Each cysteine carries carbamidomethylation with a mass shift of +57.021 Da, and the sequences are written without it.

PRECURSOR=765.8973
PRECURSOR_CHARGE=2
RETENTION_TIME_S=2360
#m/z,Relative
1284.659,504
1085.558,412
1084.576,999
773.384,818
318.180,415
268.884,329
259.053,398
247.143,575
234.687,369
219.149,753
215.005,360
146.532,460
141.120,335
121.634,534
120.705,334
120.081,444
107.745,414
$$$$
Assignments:
773.384 → y7
1084.576 → y10 +PTL
1284.659 → y12 +AE
247.143 → b2 +FV
318.180 → b3 +A
219.149 → a2
120.081 → immonium F
Candidate: FVAEPTLPQQSSAR 0.90
Share of listed intensity explained: 53%
Backbone bonds with an ion: 4 of 13
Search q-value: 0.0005
Source protein: Ino eighty subunit 1 (ASPBRDRAFT_31020, A0A1L9UHX9)
Position in protein: 441-454
Organism: Aspergillus brasiliensis
Residues the ladder does not order: F1-V2, P5-L7, P8-R14

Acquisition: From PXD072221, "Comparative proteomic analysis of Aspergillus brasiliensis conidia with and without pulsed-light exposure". The sample originates from Aspergillus brasiliensis CBS 101740. Conditions of this sample: strain: CBS 101740; material: conidia; treatment: pulsed light; dose: 1.24 J/cm2. The peptides come from proteins digested with trypsin. The peptides were measured on Q Exactive HF.